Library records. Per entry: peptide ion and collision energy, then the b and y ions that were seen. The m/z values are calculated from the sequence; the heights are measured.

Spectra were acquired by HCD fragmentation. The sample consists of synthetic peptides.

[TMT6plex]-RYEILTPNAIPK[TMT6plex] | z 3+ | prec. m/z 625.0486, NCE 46
x=193.639 | y=2 | ann=b1++
x=237.168 | y=6 | ann=y2++
x=275.171 | y=1 | ann=b2++
x=339.692 | y=35 | ann=b3++
x=376.276 | y=32 | ann=y1
x=386.271 | y=6 | ann=b1
x=396.234 | y=9 | ann=b4++
x=452.776 | y=10 | ann=b5++
x=473.328 | y=100 | ann=y2
x=503.300 | y=7 | ann=b6++
x=549.335 | y=2 | ann=b2
x=551.827 | y=3 | ann=b7++
x=586.413 | y=3 | ann=y3
x=608.848 | y=8 | ann=b8++
x=657.450 | y=1 | ann=y4
x=678.377 | y=14 | ann=b3
x=791.461 | y=7 | ann=b4
x=904.545 | y=4 | ann=b5
x=1005.593 | y=3 | ann=b6
x=1216.689 | y=3 | ann=b8